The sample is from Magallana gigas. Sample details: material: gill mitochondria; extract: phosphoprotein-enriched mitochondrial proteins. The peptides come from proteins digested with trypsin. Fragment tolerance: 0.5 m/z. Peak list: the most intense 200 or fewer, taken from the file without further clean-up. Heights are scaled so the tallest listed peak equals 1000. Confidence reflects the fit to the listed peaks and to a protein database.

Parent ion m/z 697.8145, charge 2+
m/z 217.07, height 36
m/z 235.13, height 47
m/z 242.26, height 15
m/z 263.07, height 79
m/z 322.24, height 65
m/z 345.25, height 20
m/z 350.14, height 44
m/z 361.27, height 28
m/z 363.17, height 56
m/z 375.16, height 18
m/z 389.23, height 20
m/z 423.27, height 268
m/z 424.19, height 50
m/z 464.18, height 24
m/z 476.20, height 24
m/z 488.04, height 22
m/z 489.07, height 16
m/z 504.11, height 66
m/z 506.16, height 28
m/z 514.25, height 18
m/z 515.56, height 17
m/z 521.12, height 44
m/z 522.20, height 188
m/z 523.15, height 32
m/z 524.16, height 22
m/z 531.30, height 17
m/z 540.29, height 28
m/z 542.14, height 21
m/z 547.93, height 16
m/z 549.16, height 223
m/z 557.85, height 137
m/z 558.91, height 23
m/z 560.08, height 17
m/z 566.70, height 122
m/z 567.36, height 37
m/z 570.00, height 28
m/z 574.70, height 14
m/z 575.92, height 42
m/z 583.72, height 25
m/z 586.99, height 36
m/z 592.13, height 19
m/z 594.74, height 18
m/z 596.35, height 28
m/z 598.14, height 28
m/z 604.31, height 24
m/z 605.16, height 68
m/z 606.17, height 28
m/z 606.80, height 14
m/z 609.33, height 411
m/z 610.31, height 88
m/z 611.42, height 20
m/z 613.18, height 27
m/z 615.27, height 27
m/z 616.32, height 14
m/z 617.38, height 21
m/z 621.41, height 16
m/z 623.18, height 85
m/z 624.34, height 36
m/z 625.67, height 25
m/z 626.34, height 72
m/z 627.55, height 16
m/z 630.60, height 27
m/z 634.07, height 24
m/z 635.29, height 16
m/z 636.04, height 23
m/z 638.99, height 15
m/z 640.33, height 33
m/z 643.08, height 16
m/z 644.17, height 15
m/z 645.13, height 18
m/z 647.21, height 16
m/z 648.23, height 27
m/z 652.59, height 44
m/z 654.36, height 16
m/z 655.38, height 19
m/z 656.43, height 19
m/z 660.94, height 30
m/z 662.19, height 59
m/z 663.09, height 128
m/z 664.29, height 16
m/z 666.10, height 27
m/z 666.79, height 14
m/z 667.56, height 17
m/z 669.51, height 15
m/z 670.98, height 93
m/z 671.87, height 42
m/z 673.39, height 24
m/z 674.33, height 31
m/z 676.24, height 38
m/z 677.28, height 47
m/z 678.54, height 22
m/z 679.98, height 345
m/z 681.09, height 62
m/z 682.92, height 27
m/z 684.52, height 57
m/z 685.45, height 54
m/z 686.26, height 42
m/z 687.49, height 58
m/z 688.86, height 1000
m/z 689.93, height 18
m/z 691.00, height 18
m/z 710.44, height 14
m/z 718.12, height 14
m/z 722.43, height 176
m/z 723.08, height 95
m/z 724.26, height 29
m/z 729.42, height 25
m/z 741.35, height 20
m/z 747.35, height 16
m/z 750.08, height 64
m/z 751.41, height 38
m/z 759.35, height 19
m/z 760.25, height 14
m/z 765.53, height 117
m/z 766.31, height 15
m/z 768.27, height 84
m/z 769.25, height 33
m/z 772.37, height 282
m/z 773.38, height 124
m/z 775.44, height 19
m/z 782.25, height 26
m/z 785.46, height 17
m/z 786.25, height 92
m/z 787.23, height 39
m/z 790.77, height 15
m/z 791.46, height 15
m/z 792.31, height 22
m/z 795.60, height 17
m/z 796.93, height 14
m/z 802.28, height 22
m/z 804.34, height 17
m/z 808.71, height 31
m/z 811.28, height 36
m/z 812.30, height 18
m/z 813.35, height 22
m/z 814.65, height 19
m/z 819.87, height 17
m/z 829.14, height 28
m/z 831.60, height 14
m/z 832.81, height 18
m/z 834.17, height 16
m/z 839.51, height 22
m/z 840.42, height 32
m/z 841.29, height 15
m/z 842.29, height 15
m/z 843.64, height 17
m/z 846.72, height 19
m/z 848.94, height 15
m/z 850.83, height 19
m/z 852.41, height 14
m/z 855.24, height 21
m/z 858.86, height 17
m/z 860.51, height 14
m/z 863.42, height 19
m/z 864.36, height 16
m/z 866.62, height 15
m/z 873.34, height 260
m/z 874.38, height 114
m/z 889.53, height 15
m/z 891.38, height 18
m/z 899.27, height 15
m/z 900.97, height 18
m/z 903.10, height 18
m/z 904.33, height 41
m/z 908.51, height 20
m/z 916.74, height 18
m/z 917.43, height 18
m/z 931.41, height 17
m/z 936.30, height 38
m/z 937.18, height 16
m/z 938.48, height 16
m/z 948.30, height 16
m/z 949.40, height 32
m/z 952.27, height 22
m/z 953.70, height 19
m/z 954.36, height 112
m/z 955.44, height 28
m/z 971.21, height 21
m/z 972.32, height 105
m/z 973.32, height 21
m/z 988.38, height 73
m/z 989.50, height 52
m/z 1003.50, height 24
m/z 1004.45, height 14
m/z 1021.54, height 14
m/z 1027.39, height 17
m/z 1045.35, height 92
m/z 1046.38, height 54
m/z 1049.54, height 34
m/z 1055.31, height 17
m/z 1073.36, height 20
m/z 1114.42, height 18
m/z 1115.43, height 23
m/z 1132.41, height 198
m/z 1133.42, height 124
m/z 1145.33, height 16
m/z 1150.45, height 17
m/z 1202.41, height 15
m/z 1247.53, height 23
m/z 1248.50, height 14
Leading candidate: FDSGDTYSVTFR (99%)
Mods: none; Calculated monoisotopic mass: 1393.6150 Da; Precursor mass error: -0.4 ppm; Share of listed intensity explained: 46%; Bonds covered: 8 of 11
Fragment ions:
m/z 423.27: y3
m/z 609.33: y5
m/z 772.37: y6
m/z 988.38: y8
m/z 1045.35: y9
m/z 1132.41: y10
m/z 566.70: y10^2+
m/z 1247.53: y11
m/z 263.07: b2
m/z 350.14: b3
m/z 623.18: b6
m/z 786.25: b7
m/z 972.32: b9
m/z 1073.36: b10
m/z 557.85: y10-H2O^2+
m/z 605.16: b6-H2O
m/z 768.27: b7-H2O
m/z 954.36: b9-H2O
m/z 235.13: a2
m/z 522.20: y4 or b5
m/z 873.34: y7 or b8
m/z 688.86: precursor-H2O^2+
m/z 424.19: y3 iso1
m/z 606.17: b6-H2O iso1
m/z 610.31: y5 iso1
m/z 769.25: b7-H2O iso1
m/z 773.38: y6 iso1
m/z 787.23: b7 iso1
m/z 955.44: b9-H2O iso1
m/z 973.32: b9 iso1
m/z 989.50: y8 iso1
m/z 1046.38: y9 iso1
m/z 1133.42: y10 iso1
m/z 1248.50: y11 iso1